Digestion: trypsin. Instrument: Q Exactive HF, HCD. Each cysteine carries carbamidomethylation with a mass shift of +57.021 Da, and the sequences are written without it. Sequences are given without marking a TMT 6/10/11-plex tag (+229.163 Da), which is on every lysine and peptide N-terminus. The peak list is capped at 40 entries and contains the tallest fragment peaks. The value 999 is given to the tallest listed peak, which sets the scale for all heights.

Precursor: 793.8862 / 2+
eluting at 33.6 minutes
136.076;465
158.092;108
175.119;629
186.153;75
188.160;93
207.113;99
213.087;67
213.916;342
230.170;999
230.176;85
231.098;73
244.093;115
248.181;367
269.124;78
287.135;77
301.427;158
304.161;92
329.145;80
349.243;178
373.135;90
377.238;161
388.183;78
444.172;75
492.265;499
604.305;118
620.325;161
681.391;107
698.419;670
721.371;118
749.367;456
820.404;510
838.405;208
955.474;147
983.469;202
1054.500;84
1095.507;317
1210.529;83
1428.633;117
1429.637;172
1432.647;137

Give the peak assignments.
[(175.12, "y(1) +R"), (304.16, "y(2) +E"), (604.31, "y(5) +AQT"), (838.41, "y(7) +AY"), (1095.51, "y(9) +QE"), (1210.53, "y(10) +D"), (377.24, "b(1) +F"), (492.27, "b(2) +D"), (620.33, "b(3) +Q"), (749.37, "b(4) +E"), (820.40, "b(5) +A"), (983.47, "b(6) +Y"), (1054.50, "b(7) +A"), (158.09, "y(1)-NH3"), (287.14, "y(2)-NH3"), (388.18, "y(3)-NH3"), (349.24, "a(1)"), (721.37, "a(4)"), (955.47, "a(6)"), (213.09, "int. TE-H2O"), (231.10, "int. TE"), (244.09, "int. DQ"), (329.15, "int. QEA"), (373.14, "int. DQE"), (444.17, "int. DQEA"), (136.08, "imm Y"), (230.17, "cleaved tag")]

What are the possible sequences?
FDQEAYAQTER, probability 99%

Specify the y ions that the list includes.
y1, y2, y5, y7, y9 and y10.

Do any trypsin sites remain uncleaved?
No, none.

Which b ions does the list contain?
b1, b2, b3, b4, b5, b6 and b7.